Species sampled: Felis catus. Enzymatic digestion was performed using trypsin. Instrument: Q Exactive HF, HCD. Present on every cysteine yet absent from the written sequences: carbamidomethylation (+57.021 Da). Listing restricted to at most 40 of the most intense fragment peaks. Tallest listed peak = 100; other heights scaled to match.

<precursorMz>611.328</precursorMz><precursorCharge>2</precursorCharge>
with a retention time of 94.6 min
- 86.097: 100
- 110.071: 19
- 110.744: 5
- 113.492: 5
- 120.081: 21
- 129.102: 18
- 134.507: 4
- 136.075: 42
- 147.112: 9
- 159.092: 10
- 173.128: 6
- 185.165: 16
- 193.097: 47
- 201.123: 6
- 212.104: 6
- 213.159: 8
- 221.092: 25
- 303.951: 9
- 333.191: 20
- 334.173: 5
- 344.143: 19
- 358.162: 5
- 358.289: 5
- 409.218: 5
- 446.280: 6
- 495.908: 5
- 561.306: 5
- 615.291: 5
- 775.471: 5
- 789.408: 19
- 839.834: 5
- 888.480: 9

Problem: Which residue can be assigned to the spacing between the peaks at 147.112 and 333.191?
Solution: The step is 186.079; tryptophan (W) has residue mass 186.079 and matches it.

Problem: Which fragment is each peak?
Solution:
147.112 → y1
333.191 → y2
446.280 → y3
561.306 → y4
789.408 → y6
888.480 → y7
221.092 → b2
334.173 → b3
129.102 → y1-H2O
193.097 → a2
185.165 → internal IV-CO
213.159 → internal IV
344.143 → internal VED
358.162 → internal EDL
86.097 → immonium L/I
136.075 → immonium Y
159.092 → immonium W

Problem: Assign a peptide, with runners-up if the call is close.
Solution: GYIVVEDLWK
Assignment confidence: secure
Other possibilities: none

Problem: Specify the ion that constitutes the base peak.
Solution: The ion observed at m/z 86.097 is immonium L/I. It represents the immonium ion of leucine or isoleucine.

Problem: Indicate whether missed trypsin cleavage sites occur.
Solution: None were missed.

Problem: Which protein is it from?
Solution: MICOS complex subunit (APOO, A0ABI7VXA9), residues 191 to 200.

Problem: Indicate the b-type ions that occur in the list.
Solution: b2 and b3.